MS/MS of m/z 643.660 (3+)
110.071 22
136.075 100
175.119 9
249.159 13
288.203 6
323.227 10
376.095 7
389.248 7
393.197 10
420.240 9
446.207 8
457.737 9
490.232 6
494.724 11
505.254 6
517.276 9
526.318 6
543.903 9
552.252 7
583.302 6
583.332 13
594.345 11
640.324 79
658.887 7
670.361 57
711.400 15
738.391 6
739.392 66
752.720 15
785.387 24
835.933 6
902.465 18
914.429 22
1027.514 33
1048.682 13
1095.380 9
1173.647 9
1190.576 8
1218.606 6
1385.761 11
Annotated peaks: 136.075 = immonium Y, 640.324 = b3, 739.392 = b4, 670.361 = y6, 1027.514 = y9, 785.387 = y7, 110.071 = immonium H, 914.429 = y8, 711.400 = a4, 583.332 = y5, 393.197 = y7^2, 420.240 = b1, 175.119 = y1, 1190.576 = y10, 389.248 = y3, 288.203 = y2, 583.302 = b2, 505.254 = y9-H2O^2
Interpretation: [+304.2071]-DYGVYLEDSGHTLR - 99%
Modifications: a TMTpro tag on the N-terminus | Molecular formula: C79[13C]7H130N20[15N]2O28 | Monoisotopic mass: 1927.9600 Da | Matched intensity: 71% | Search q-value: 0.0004 | Protein match: Peroxiredoxin-4 (PRDX4, Q13162) | Location: 187-200

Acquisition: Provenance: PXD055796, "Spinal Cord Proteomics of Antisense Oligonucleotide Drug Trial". This sample is of Homo sapiens origin. The sample: run type: fraction series; material: spinal cord tissue; extract: high-pH reversed-phase peptide fraction; fraction: 54. Proteins were subjected to digestion with trypsin. Fragmentation by HCD; spectra measured on Orbitrap Astral.